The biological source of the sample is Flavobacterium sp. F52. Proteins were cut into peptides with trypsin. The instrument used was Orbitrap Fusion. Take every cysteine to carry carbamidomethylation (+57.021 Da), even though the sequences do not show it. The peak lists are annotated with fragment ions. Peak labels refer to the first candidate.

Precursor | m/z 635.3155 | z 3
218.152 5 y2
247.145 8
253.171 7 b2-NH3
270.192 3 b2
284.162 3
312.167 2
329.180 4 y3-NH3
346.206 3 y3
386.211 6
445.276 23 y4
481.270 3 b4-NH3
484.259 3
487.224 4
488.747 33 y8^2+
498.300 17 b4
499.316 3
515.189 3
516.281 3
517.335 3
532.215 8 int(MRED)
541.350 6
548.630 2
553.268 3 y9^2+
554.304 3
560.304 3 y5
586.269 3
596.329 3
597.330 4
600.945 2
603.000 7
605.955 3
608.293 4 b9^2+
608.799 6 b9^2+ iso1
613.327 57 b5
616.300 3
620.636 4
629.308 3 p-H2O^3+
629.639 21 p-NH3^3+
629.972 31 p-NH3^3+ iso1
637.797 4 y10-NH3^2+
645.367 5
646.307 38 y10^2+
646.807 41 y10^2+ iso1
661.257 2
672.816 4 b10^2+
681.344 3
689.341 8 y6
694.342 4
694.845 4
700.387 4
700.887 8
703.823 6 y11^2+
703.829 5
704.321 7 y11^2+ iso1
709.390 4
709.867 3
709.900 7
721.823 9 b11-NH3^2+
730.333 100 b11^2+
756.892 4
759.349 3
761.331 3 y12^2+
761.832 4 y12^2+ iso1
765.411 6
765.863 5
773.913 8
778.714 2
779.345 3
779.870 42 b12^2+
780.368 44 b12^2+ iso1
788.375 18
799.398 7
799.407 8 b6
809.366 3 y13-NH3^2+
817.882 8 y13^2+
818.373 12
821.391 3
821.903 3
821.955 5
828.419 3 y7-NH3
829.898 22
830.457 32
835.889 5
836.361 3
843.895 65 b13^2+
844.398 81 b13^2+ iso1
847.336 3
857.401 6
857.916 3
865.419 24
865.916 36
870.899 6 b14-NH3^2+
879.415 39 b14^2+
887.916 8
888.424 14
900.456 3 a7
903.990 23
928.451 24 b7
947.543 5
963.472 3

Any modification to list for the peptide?
Modifications to report: none.

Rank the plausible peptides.
* IRIDDWEMREDVQAK [99%]

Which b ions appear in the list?
b2, b4, b5, b6, b7, b9, b10, b11, b12, b13 and b14.

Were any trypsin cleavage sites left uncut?
2, C-terminal to R2 and R9.